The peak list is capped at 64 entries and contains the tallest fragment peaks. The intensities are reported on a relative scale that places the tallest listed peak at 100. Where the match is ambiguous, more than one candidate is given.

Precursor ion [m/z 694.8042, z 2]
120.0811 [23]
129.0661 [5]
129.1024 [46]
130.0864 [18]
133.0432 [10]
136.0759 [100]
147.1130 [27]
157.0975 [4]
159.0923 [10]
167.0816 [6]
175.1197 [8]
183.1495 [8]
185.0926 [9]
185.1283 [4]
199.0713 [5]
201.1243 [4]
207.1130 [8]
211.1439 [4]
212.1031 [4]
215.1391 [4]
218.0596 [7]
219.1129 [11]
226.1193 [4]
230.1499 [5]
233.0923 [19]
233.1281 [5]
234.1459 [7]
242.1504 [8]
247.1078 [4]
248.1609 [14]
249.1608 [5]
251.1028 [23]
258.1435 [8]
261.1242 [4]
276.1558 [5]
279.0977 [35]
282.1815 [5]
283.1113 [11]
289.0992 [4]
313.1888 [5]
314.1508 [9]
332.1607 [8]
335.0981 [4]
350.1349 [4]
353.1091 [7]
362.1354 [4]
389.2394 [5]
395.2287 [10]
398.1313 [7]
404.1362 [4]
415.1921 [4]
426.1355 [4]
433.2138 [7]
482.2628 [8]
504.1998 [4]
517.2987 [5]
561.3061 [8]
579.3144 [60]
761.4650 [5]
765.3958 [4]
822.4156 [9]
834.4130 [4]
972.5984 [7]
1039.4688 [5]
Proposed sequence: YDAGC[Carbamidomethyl]GWPSFTK
Match confidence: very strong
Mods: carbamidomethylation on C5; Molecular formula: C63H85N15O19S; Error: +5.2 ppm; Explained intensity: 69%; Backbone bonds with an ion: 9 of 11; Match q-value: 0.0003; Protein: Peptide methionine sulfoxide reductase MsrA (msrA, Q73PT7); Location: 226-237; Organism: Treponema denticola; Residues the ladder does not order: Y1-D2, G4-C5
Fragment assignments: 147.11 y(1) | 248.16 y(2) | 395.23 y(3) | 482.26 y(4) | 579.31 y(5) | 765.40 y(6) | 822.42 y(7) | 1039.47 y(9) | 279.10 b(2) | 350.13 b(3) | 129.10 y(1)-H2O | 130.09 y(1)-NH3 | 230.15 y(2)-H2O | 561.31 y(5)-H2O | 251.10 a(2) | 129.07 int. AG | 157.10 int. PS-CO | 167.08 int. PS-H2O | 185.09 int. PS | 218.06 int. GC[Carbamidomethyl] | 289.10 int. AGC[Carbamidomethyl] | 314.15 int. PSF-H2O | 332.16 int. PSF | 404.14 int. C[Carbamidomethyl]GW | 120.08 imm(F) | 133.04 imm(C(cam)) | 136.08 imm(Y) | 159.09 imm(W)

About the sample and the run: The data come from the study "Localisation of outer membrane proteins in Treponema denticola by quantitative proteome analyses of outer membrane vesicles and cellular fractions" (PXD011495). Derived from Treponema denticola ATCC 35405. Enzyme used for proteolysis: trypsin. Spectra were acquired by HCD fragmentation; the instrument was Q Exactive.